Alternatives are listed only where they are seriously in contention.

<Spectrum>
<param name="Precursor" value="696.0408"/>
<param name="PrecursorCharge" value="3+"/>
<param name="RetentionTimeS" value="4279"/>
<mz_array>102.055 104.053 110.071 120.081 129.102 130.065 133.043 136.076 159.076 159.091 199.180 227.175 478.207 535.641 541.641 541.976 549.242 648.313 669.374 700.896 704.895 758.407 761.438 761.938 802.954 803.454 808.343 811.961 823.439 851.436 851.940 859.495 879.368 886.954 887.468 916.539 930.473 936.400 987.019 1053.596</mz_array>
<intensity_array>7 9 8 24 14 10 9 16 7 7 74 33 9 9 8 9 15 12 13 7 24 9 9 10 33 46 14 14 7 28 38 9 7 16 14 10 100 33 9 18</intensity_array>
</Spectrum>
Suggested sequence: LLSAGEDTFVHIWKLSRN
Probability: 99%
Alternative assignments: -
Modifications: none
Precursor error: -0.1 ppm
Peak annotations: 930.473 (y16^2); 199.180 (a2); 803.454 (y6); 851.940 (y14^2 isotope); 227.175 (b2); 851.436 (y14^2); 120.081 (immonium F); 1053.596 (y8); 886.954 (y15^2); 916.539 (y7); 758.407 (y12^2); 987.019 (y17^2); 110.071 (immonium H); 102.055 (immonium E); 700.896 (y11^2); 159.091 (immonium W); 159.076 (int(SA))

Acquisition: Derived from Homo sapiens. Sample conditions: extract: K-GG peptide immunoprecipitation; dose: 10 mg protein input. The data were collected using HCD fragmentation.